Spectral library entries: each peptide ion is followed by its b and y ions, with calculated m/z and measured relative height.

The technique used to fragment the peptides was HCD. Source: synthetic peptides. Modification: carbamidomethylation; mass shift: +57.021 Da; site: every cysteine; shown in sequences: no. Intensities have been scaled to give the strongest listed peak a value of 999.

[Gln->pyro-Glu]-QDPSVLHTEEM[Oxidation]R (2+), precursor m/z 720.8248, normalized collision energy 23
mz[175.119]=20 "y1"
mz[322.154]=70 "y2"
mz[324.119]=20 "b3"
mz[409.677]=50 "y6^2"
mz[411.151]=40 "b4"
mz[451.197]=30 "y3"
mz[466.219]=60 "y7^2"
mz[510.219]=100 "b5"
mz[515.753]=30 "y8^2"
mz[580.240]=40 "y4"
mz[607.795]=999 "y10^2"
mz[623.304]=50 "b6"
mz[681.287]=150 "y5"
mz[760.362]=90 "b7"
mz[818.346]=220 "y6"
mz[861.410]=30 "b8"
mz[931.430]=140 "y7"
mz[990.453]=20 "b9"
mz[1119.495]=40 "b10"

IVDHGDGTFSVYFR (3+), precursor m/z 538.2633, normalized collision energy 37
mz[175.119]=290 "y1"
mz[213.160]=20 "b2"
mz[243.129]=30 "y3^2"
mz[292.663]=20 "y4^2"
mz[322.187]=220 "y2"
mz[465.246]=100 "b4"
mz[485.251]=999 "y3"
mz[522.267]=30 "b5"
mz[584.319]=460 "y4"
mz[637.294]=90 "b6"
mz[643.302]=30 "y11^2"
mz[671.351]=849 "y5"
mz[694.315]=120 "b7"
mz[750.349]=20 "y13^2"
mz[795.363]=160 "b8"
mz[818.420]=160 "y6"
mz[942.432]=30 "b9"
mz[976.489]=20 "y8"
mz[1029.464]=30 "b10"
mz[1148.537]=50 "y10"

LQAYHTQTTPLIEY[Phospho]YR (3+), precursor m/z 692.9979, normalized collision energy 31
mz[175.119]=100 "y1"
mz[242.150]=290 "b2"
mz[313.187]=70 "b3"
mz[338.182]=40 "y2"
mz[412.173]=50 "y5^2"
mz[421.711]=30 "b7^2"
mz[472.235]=40 "b8^2"
mz[517.241]=599 "y7^2"
mz[522.759]=60 "b9^2"
mz[567.765]=30 "y8^2"
mz[581.212]=270 "y3"
mz[613.309]=70 "b5"
mz[710.255]=669 "y4"
mz[714.357]=80 "b6"
mz[801.372]=40 "y12^2"
mz[823.339]=949 "y5"
mz[842.416]=100 "b7"
mz[918.422]=70 "y14^2"
mz[936.423]=310 "y6"
mz[943.463]=90 "b8"
mz[1033.475]=999 "y7"
mz[1044.511]=160 "b9"
mz[1134.523]=50 "y8"
mz[1235.571]=40 "y9"
mz[1254.648]=50 "b11"
mz[1464.677]=10 "y11"

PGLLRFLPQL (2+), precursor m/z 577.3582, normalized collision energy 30
mz[132.102]=60 "y1"
mz[155.081]=110 "b2"
mz[260.160]=60 "y2"
mz[268.166]=70 "b3"
mz[357.213]=539 "y3"
mz[399.255]=170 "b7^2"
mz[447.782]=270 "b8^2"
mz[470.297]=20 "y4"
mz[511.811]=240 "b9^2"
mz[537.351]=40 "b5"
mz[684.419]=80 "b6"
mz[773.467]=30 "y6"
mz[797.503]=999 "b7"
mz[886.551]=60 "y7"
mz[999.635]=40 "y8"
mz[1022.615]=110 "b9"
mz[1056.656]=90 "y9"

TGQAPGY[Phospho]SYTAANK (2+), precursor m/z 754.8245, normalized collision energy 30
mz[147.113]=30 "y1"
mz[159.076]=70 "b2"
mz[261.156]=30 "y2"
mz[287.135]=450 "b3"
mz[358.172]=210 "b4"
mz[403.230]=30 "y4"
mz[504.278]=30 "y5"
mz[576.242]=569 "y10^2"
mz[611.761]=80 "y11^2"
mz[754.373]=480 "y7"
mz[997.403]=60 "y8"
mz[1005.371]=60 "b9"
mz[1054.424]=150 "y9"
mz[1151.477]=999 "y10"
mz[1222.514]=100 "y11"

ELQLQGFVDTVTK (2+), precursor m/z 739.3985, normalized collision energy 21
mz[147.113]=40 "y1"
mz[243.134]=60 "b2"
mz[248.160]=130 "y2"
mz[347.229]=40 "y3"
mz[371.193]=370 "b3"
mz[448.277]=70 "y4"
mz[484.277]=190 "b4"
mz[497.764]=30 "y9^2"
mz[554.306]=40 "y10^2"
mz[563.304]=180 "y5"
mz[612.335]=200 "b5"
mz[618.335]=370 "y11^2"
mz[662.372]=190 "y6"
mz[669.357]=50 "b6"
mz[674.877]=40 "y12^2"
mz[809.440]=130 "y7"
mz[816.425]=30 "b7"
mz[866.462]=999 "y8"
mz[915.493]=40 "b8"
mz[994.520]=500 "y9"
mz[1030.520]=20 "b9"
mz[1107.604]=350 "y10"
mz[1131.568]=10 "b10"
mz[1230.636]=20 "b11"
mz[1235.663]=70 "y11"
mz[1331.684]=10 "b12"

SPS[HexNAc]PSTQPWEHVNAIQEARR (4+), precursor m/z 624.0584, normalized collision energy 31
mz[175.119]=70 "y1"
mz[185.092]=450 "b2"
mz[398.555]=20 "y10^3"
mz[535.946]=130 "y13^3"
mz[597.329]=150 "y10^2"
mz[612.315]=40 "y15^3"
mz[641.326]=70 "y16^3"
mz[661.850]=40 "y11^2"
mz[673.677]=719 "y17^3"
mz[754.889]=40 "y12^2"
mz[803.416]=999 "y13^2"
mz[867.445]=140 "y14^2"
mz[917.969]=190 "y15^2"
mz[961.485]=290 "y16^2"
mz[985.447]=20 "b8"
mz[1010.011]=809 "y17^2"

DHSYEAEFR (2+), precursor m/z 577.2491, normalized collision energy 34
mz[175.119]=120 "y1"
mz[253.093]=999 "b2"
mz[322.187]=330 "y2"
mz[340.125]=150 "b3"
mz[451.230]=20 "y3"
mz[519.736]=70 "y8^2"
mz[522.267]=180 "y4"
mz[632.231]=20 "b5"
mz[651.310]=170 "y5"
mz[703.268]=20 "b6"
mz[814.373]=400 "y6"
mz[832.311]=20 "b7"
mz[901.405]=899 "y7"

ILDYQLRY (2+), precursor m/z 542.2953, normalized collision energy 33
mz[182.081]=500 "y1"
mz[227.175]=130 "b2"
mz[338.182]=50 "y2"
mz[451.266]=70 "y3"
mz[485.753]=50 "y7^2"
mz[579.325]=110 "y4"
mz[633.324]=30 "b5"
mz[742.388]=340 "y5"
mz[857.415]=999 "y6"
mz[970.499]=330 "y7"

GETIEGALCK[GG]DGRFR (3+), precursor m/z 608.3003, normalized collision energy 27
mz[187.071]=100 "b2"
mz[268.159]=10 "y4^2"
mz[288.119]=110 "b3"
mz[401.203]=20 "b4"
mz[526.756]=20 "y7^2"
mz[535.310]=20 "y4"
mz[583.298]=60 "y8^2"
mz[618.817]=40 "y9^2"
mz[647.328]=519 "y10^2"
mz[711.849]=999 "y11^2"
mz[768.391]=320 "y12^2"
mz[818.915]=370 "y13^2"

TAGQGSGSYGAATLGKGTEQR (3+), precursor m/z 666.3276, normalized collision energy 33
mz[173.092]=779 "b2"
mz[175.119]=90 "y1"
mz[230.114]=130 "b3"
mz[303.178]=290 "y2"
mz[358.172]=90 "b4"
mz[359.696]=10 "y6^2"
mz[388.206]=40 "y7^2"
mz[415.194]=20 "b5"
mz[432.220]=30 "y3"
mz[444.749]=60 "y8^2"
mz[495.272]=80 "y9^2"
mz[530.791]=110 "y10^2"
mz[533.268]=60 "y4"
mz[566.309]=90 "y11^2"
mz[590.289]=519 "y5"
mz[594.820]=430 "y12^2"
mz[676.352]=340 "y13^2"
mz[718.384]=150 "y6"
mz[719.868]=220 "y14^2"
mz[748.379]=450 "y15^2"
mz[775.406]=739 "y7"
mz[783.381]=40 "b18^2"
mz[791.895]=340 "y16^2"
mz[820.405]=999 "y17^2"
mz[884.435]=40 "y18^2"
mz[888.490]=330 "y8"
mz[912.945]=340 "y19^2"
mz[948.464]=20 "y20^2"
mz[989.537]=400 "y9"
mz[1060.575]=340 "y10"
mz[1131.612]=130 "y11"
mz[1188.633]=350 "y12"
mz[1351.696]=90 "y13"
mz[1438.729]=20 "y14"
mz[1495.750]=20 "y15"
mz[1639.803]=20 "y17"

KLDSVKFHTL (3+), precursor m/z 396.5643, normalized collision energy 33
mz[132.102]=608 "y1"
mz[233.150]=999 "y2"
mz[242.186]=174 "b2"
mz[323.190]=174 "y5^2"
mz[357.213]=217 "b3"
mz[370.208]=434 "y3"
mz[416.240]=348 "y7^2"
mz[444.245]=261 "b4"
mz[473.753]=434 "y8^2"
mz[478.272]=391 "b8^2"
mz[517.277]=348 "y4"
mz[530.295]=478 "y9^2"
mz[543.314]=130 "b5"
mz[645.372]=608 "y5"
mz[744.440]=87 "y6"
mz[831.472]=130 "y7"
mz[946.499]=174 "y8"

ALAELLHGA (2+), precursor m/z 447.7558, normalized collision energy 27
mz[185.128]=460 "b2"
mz[256.166]=70 "b3"
mz[284.135]=300 "y3"
mz[355.695]=30 "y7^2"
mz[385.208]=30 "b4"
mz[397.219]=100 "y4"
mz[412.237]=50 "y8^2"
mz[510.303]=160 "y5"
mz[639.346]=240 "y6"
mz[710.383]=999 "y7"
mz[823.467]=30 "y8"